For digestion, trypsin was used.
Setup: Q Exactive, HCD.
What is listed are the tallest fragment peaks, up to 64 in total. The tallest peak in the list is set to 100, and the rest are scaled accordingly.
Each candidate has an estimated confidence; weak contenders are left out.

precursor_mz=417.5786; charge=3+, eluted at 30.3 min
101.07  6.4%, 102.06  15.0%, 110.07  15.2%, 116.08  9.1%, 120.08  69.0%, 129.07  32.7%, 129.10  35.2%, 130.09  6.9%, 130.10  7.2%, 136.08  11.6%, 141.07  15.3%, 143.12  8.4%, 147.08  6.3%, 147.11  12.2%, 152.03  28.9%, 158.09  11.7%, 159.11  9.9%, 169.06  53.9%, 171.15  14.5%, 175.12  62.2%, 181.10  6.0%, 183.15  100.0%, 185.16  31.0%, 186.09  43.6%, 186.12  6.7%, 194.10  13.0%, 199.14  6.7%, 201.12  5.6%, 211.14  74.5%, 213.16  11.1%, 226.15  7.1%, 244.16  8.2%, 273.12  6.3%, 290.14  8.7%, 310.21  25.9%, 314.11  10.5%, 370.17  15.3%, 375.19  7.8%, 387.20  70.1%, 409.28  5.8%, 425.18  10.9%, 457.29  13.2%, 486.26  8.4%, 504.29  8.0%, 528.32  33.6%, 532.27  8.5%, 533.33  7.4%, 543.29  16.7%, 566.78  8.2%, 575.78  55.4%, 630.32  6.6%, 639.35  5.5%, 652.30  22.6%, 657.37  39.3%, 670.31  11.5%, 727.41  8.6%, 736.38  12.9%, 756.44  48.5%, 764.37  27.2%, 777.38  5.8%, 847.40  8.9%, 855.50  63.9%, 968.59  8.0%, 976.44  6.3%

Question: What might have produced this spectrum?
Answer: GQPIVVEAGRPK [very high]

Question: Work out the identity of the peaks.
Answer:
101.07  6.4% imm. Q, 102.06  15.0% imm. E, 110.07  15.2% none, 116.08  9.1% none, 120.08  69.0% none, 129.07  32.7% none, 129.10  35.2% y1-H2O, 130.09  6.9% y1-NH3, 130.10  7.2% none, 136.08  11.6% none, 141.07  15.3% none, 143.12  8.4% none, 147.08  6.3% none, 147.11  12.2% y1, 152.03  28.9% none, 158.09  11.7% a2, 159.11  9.9% none, 169.06  53.9% b2-NH3, 171.15  14.5% none, 175.12  62.2% none, 181.10  6.0% none, 183.15  100.0% none, 185.16  31.0% none, 186.09  43.6% b2, 186.12  6.7% none, 194.10  13.0% none, 199.14  6.7% none, 201.12  5.6% none, 211.14  74.5% none, 213.16  11.1% none, 226.15  7.1% y2-H2O, 244.16  8.2% y2, 273.12  6.3% none, 290.14  8.7% none, 310.21  25.9% internal-PIV, 314.11  10.5% none, 370.17  15.3% none, 375.19  7.8% none, 387.20  70.1% none, 409.28  5.8% internal-PIVV, 425.18  10.9% none, 457.29  13.2% y4, 486.26  8.4% none, 504.29  8.0% b10^2, 528.32  33.6% y5, 532.27  8.5% none, 533.33  7.4% none, 543.29  16.7% none, 566.78  8.2% none, 575.78  55.4% none, 630.32  6.6% none, 639.35  5.5% y6-H2O, 652.30  22.6% none, 657.37  39.3% y6, 670.31  11.5% none, 727.41  8.6% none, 736.38  12.9% none, 756.44  48.5% y7, 764.37  27.2% none, 777.38  5.8% none, 847.40  8.9% none, 855.50  63.9% y8, 968.59  8.0% y9, 976.44  6.3% none

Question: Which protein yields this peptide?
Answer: FI21105p1 (CG7903-RA, M4YQ43), residues 81 to 92; the same sequence is also encoded elsewhere (other genes: 1).